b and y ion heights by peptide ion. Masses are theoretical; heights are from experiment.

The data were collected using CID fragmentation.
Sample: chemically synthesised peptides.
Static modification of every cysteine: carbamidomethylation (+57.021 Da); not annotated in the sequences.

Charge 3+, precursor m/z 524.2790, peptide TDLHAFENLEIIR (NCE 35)
- 175.119	10 "y1"
- 201.147	1 "y3^2+"
- 217.082	4 "b2"
- 265.668	1 "y4^2+"
- 288.203	28 "y2"
- 322.211	11 "y5^2+"
- 343.169	2 "b6^2+"
- 379.232	8 "y6^2+"
- 401.287	100 "y3"
- 407.690	10 "b7^2+"
- 443.753	3 "y7^2+"
- 464.712	34 "b8^2+"
- 467.225	4 "b4"
- 517.287	2 "y8^2+"
- 530.330	51 "y4"
- 538.262	2 "b5"
- 552.806	2 "y9^2+"
- 585.775	38 "b10^2+"
- 621.336	2 "y10^2+"
- 642.317	13 "b11^2+"
- 643.414	21 "y5"
- 677.878	13 "y11^2+"
- 685.330	7 "b6"
- 698.859	3 "b12^2+"
- 735.391	1 "y12^2+"
- 757.457	9 "y6"
- 814.373	15 "b7"
- 886.499	1 "y7"
- 928.416	25 "b8"
- 1041.500	7 "b9"
- 1170.543	3 "b10"

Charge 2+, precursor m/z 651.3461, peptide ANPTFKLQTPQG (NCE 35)
- 301.151	13 "y3"
- 402.198	12 "y4"
- 530.257	1 "y5"
- 531.256	2 "b5"
- 549.801	8 "b10^2+"
- 558.806	100 "y10^2+"
- 613.830	4 "b11^2+"
- 615.828	1 "y11^2+"
- 643.341	9 "y6"
- 771.436	6 "y7"
- 772.435	4 "b7"
- 900.494	16 "b8"
- 918.504	5 "y8"
- 1001.541	16 "b9"
- 1019.552	2 "y9"
- 1116.605	4 "y10"

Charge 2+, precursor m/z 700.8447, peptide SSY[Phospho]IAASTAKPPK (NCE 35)
- 244.166	13 "y2"
- 341.218	100 "y3"
- 400.237	10 "y8^2+"
- 418.101	28 "b3"
- 435.756	1 "y9^2+"
- 469.313	20 "y4"
- 492.298	1 "y10^2+"
- 530.739	4 "b10^2+"
- 531.185	22 "b4"
- 540.350	12 "y5"
- 579.266	2 "b11^2+"
- 602.222	18 "b5"
- 613.813	20 "y11^2+"
- 627.792	4 "b12^2+"
- 641.398	29 "y6"
- 657.329	7 "y12^2+"
- 673.259	21 "b6"
- 728.430	61 "y7"
- 760.291	9 "b7"
- 799.467	59 "y8"
- 861.339	5 "b8"
- 870.504	63 "y9"
- 932.376	18 "b9"
- 983.588	25 "y10"
- 1060.471	23 "b10"
- 1157.524	3 "b11"
- 1226.618	4 "y11"
- 1254.577	2 "b12"

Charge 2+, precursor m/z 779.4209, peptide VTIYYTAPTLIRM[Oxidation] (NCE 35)
- 322.154	13 "y2"
- 435.238	5 "y3"
- 477.271	3 "b4"
- 541.289	2 "y9^2+"
- 548.323	3 "y4"
- 622.821	45 "y10^2+"
- 640.334	7 "b5"
- 649.370	4 "y5"
- 679.363	9 "y11^2+"
- 696.898	21 "b12^2+"
- 729.887	2 "y12^2+"
- 741.382	5 "b6"
- 746.423	100 "y6"
- 812.419	14 "b7"
- 817.460	32 "y7"
- 909.472	1 "b8"
- 918.508	37 "y8"
- 1081.571	19 "y9"
- 1123.603	3 "b10"
- 1236.688	9 "b11"
- 1244.634	7 "y10"
- 1392.789	3 "b12"

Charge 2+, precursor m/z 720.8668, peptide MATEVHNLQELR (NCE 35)
- 288.203	15 "y2"
- 304.133	2 "b3"
- 417.246	6 "y3"
- 433.175	5 "b4"
- 455.249	11 "y7^2+"
- 504.783	10 "y8^2+"
- 532.244	5 "b5"
- 545.304	14 "y4"
- 569.304	4 "y9^2+"
- 619.828	38 "y10^2+"
- 655.347	11 "y11^2+"
- 658.388	18 "y5"
- 669.302	16 "b6"
- 772.431	53 "y6"
- 783.345	8 "b7"
- 896.429	9 "b8"
- 909.490	100 "y7"
- 1008.559	28 "y8"
- 1024.488	7 "b9"
- 1137.601	7 "y9"
- 1153.531	16 "b10"
- 1238.649	5 "y10"
- 1266.615	7 "b11"
- 1309.686	1 "y11"

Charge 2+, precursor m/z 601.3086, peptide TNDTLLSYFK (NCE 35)
- 216.098	18 "b2"
- 294.181	15 "y2"
- 331.125	19 "b3"
- 385.726	6 "y6^2+"
- 432.173	15 "b4"
- 457.245	29 "y3"
- 493.763	2 "y8^2+"
- 544.277	100 "y4"
- 545.257	52 "b5"
- 550.785	8 "y9^2+"
- 657.361	77 "y5"
- 658.341	52 "b6"
- 745.373	7 "b7"
- 770.445	53 "y6"
- 871.492	42 "y7"
- 908.436	6 "b8"
- 986.519	89 "y8"
- 1055.504	8 "b9"
- 1100.562	2 "y9"

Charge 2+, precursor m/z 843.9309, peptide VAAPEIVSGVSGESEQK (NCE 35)
- 404.214	1 "y3"
- 468.245	2 "b5"
- 491.246	10 "y4"
- 553.770	2 "y11^2+"
- 581.329	13 "b6"
- 620.289	2 "y5"
- 677.310	16 "y6"
- 680.398	16 "b7"
- 723.360	100 "y14^2+"
- 758.878	36 "y15^2+"
- 764.342	33 "y7"
- 767.430	3 "b8"
- 824.451	5 "b9"
- 863.411	6 "y8"
- 920.432	26 "y9"
- 923.520	17 "b10"
- 1007.464	40 "y10"
- 1010.552	5 "b11"
- 1106.532	23 "y11"
- 1196.616	7 "b13"
- 1219.616	6 "y12"
- 1283.648	2 "b14"
- 1348.659	1 "y13"
- 1412.690	3 "b15"
- 1445.712	6 "y14"
- 1540.749	2 "b16"

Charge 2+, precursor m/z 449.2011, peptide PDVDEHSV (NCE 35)
- 205.118	19 "y2"
- 213.087	49 "b2"
- 312.155	16 "b3"
- 342.177	10 "y3"
- 343.161	2 "y6^2+"
- 347.146	31 "b6^2+"
- 390.662	100 "b7^2+"
- 427.182	53 "b4"
- 471.220	29 "y4"
- 556.225	5 "b5"
- 586.247	32 "y5"
- 685.315	55 "y6"
- 693.284	32 "b6"
- 780.316	3 "b7"
- 800.342	29 "y7"

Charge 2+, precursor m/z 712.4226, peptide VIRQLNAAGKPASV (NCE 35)
- 369.261	3 "b3"
- 373.208	25 "y4"
- 497.319	2 "b4"
- 501.303	3 "y5"
- 526.322	2 "b10^2+"
- 558.325	6 "y6"
- 574.849	7 "b11^2+"
- 606.346	2 "y12^2+"
- 610.404	15 "b5"
- 629.362	4 "y7"
- 653.883	7 "b13^2+"
- 662.888	15 "y13^2+"
- 700.399	2 "y8"
- 724.446	7 "b6"
- 795.484	12 "b7"
- 814.442	3 "y9"
- 866.521	30 "b8"
- 923.542	18 "b9"
- 1051.637	100 "b10"
- 1055.584	1 "y11"

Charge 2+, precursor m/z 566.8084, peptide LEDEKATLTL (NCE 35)
- 233.150	38 "y2"
- 243.134	47 "b2"
- 346.234	9 "y3"
- 358.161	11 "b3"
- 388.232	4 "y7^2+"
- 447.281	11 "y4"
- 450.737	11 "b8^2+"
- 487.203	66 "b4"
- 501.261	100 "b9^2+"
- 510.266	17 "y9^2+"
- 518.318	15 "y5"
- 615.298	13 "b5"
- 646.413	13 "y6"
- 686.336	19 "b6"
- 775.456	11 "y7"
- 787.383	19 "b7"
- 890.483	96 "y8"
- 900.467	70 "b8"
- 1001.515	32 "b9"
- 1019.526	11 "y9"

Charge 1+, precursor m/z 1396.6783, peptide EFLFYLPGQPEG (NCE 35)
- 584.267	40 "y6"
- 697.352	13 "y7"
- 700.334	2 "b5"
- 813.418	20 "b6"
- 860.415	2 "y8"
- 967.492	2 "b8"
- 1007.483	2 "y9"
- 1095.551	100 "b9"
- 1120.567	1 "y10"
- 1321.646	5 "b11"

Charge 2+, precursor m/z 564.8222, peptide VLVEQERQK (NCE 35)
- 213.160	32 "b2"
- 275.171	4 "y2"
- 312.228	9 "b3"
- 344.690	3 "y5^2+"
- 409.212	12 "y6^2+"
- 431.272	43 "y3"
- 441.271	11 "b4"
- 458.746	100 "y7^2+"
- 491.769	3 "b8^2+"
- 515.288	34 "y8^2+"
- 560.315	4 "y4"
- 688.374	42 "y5"
- 698.372	10 "b6"
- 817.416	58 "y6"
- 854.473	15 "b7"
- 916.485	56 "y7"
- 982.532	15 "b8"
- 1029.569	1 "y8"

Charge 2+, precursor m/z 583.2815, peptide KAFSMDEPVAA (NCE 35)
- 200.139	4 "b2"
- 347.208	3 "b3"
- 357.213	21 "y4"
- 434.240	3 "b4"
- 453.705	7 "b8^2+"
- 486.256	4 "y5"
- 503.239	20 "b9^2+"
- 538.758	100 "b10^2+"
- 565.280	16 "b5"
- 601.283	4 "y6"
- 680.307	7 "b6"
- 732.323	3 "y7"
- 809.350	29 "b7"
- 819.355	5 "y8"
- 906.403	3 "b8"
- 966.424	2 "y9"
- 1005.471	97 "b9"
- 1076.508	2 "b10"